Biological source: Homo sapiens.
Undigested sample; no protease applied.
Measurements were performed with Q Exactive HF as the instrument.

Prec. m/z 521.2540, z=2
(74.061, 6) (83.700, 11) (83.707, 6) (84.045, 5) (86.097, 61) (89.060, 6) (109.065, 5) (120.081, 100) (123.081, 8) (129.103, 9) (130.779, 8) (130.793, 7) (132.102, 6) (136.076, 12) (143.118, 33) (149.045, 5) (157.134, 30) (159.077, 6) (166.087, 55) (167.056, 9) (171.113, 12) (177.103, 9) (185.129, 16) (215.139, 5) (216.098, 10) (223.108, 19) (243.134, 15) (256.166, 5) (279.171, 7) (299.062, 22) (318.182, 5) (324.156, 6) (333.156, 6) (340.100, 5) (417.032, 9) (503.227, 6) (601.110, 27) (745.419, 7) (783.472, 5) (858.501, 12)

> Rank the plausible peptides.
GLFGQTNTGF
Certainty: firm

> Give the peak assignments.
166.087	y1
223.108	y2
324.156	y3
171.113	b2
318.182	b3
143.118	a2
159.077	internal-TG
216.098	internal-TN
333.156	internal-FGQ
74.061	T immonium
84.045	Q-NH3 immonium
86.097	L/I immonium
120.081	F immonium

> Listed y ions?
y1, y2 and y3.

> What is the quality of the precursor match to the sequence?
m/z (calc) = 521.2536; error = +0.7 ppm.